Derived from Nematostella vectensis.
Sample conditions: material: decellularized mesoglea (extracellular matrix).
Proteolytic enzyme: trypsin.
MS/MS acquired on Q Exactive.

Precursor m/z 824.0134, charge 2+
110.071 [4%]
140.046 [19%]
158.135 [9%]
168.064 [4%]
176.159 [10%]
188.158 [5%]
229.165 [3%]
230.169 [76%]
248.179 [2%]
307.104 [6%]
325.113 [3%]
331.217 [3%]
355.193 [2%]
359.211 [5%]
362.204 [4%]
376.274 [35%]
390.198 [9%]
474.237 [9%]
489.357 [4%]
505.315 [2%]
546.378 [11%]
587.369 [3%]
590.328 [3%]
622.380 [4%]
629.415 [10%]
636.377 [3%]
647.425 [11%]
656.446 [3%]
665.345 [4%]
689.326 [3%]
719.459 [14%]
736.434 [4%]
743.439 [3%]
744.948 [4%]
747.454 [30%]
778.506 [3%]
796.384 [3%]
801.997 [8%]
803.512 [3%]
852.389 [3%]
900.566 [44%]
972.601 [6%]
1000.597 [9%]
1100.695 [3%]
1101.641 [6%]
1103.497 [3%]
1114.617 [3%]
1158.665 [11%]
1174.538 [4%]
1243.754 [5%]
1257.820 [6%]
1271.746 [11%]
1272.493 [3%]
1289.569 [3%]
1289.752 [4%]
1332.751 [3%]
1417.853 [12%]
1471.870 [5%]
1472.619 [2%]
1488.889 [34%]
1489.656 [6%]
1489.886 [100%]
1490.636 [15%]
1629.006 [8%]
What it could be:
  [TMT6plex]-C[Carbamidomethyl]K[TMT6plex]PGVTGIK[TMT6plex] [confident]
Elemental formula: C65[13C]12H134N15[15N]3O18S
Precursor mass error: -2.1 ppm
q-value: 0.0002
Protein match: Laminin subunit gamma-1 (NEMVEDRAFT_v1g119462, A7SIF3)
Residues: 400-408
Organism: Nematostella vectensis
Measured neutral mass: 1646.012 Da
Labelled peaks:
230.169 → intact tag
355.193 → int(PGVT)
362.204 → a1+
376.274 → y1+
390.198 → b1+
489.357 → y2+
546.378 → y3+
629.415 → y8++
636.377 → b8++
647.425 → y4+
719.459 → a2+
747.454 → b2+
803.512 → y6+
900.566 → y7+
972.601 → a5+
1000.597 → b5+
1101.641 → b6+
1158.665 → b7+
1243.754 → a8+
1257.820 → y8+
1271.746 → b8+